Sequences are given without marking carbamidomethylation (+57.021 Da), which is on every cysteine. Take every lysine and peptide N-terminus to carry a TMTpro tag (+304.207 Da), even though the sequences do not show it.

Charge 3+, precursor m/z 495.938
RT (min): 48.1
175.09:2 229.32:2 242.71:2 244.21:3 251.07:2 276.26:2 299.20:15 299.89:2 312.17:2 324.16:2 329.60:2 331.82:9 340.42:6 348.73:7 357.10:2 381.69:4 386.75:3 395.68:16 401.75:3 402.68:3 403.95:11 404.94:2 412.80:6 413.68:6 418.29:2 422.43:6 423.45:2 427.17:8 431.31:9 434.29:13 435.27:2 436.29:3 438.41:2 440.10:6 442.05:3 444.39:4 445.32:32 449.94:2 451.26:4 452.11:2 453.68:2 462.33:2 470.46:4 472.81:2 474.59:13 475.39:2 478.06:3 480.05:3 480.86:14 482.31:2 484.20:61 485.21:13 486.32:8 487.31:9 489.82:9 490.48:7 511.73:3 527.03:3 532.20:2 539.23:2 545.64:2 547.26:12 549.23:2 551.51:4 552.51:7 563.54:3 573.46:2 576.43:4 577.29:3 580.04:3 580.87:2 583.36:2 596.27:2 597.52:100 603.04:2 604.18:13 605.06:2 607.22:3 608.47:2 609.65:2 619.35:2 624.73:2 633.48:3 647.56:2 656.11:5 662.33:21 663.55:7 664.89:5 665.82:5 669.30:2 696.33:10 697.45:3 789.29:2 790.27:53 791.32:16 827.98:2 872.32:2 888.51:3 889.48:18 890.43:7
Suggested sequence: EIDQVIGS[Formyl]HR
Est. probability: 0.90
Modifications: formylation on S8 | Calculated mass: 1484.7908 Da | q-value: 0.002 | Measured neutral mass: 1484.792 Da | Order not fixed by the main ion series: S8-H9
Peak identities: 175.09 y1 +R, 427.17 y3 +S[Formyl]H, 484.20 y4 +G, 299.20 y5++ +I, 696.33 y6 +V, 348.73 y6++, 434.29 b1 +E, 547.26 b2 +I, 662.33 b3 +D, 331.82 b3++, 790.27 b4 +Q, 395.68 b4++, 889.48 b5 +V, 445.32 b5++, 435.27 b1 isotope, 485.21 y4 isotope, 697.45 y6 isotope, 791.32 b4 isotope, 890.43 b5 isotope

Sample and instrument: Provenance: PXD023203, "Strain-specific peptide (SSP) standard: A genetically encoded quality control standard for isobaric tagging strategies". The sample material stems from Mus musculus. Experimental condition: material: liver; mixed channels: liver from 8 mouse strains (129S1/SvImJ, A/J, C57BL/6J, CAST/EiJ, NOD/ShiLtJ, NZO/HlLtJ, PWK/PhJ, WSB/EiJ). Digestion protease: trypsin. Tandem mass spectra were obtained on Orbitrap Eclipse by means of CID fragmentation. Fragments were measured at unit resolution, so match them within 0.5 m/z.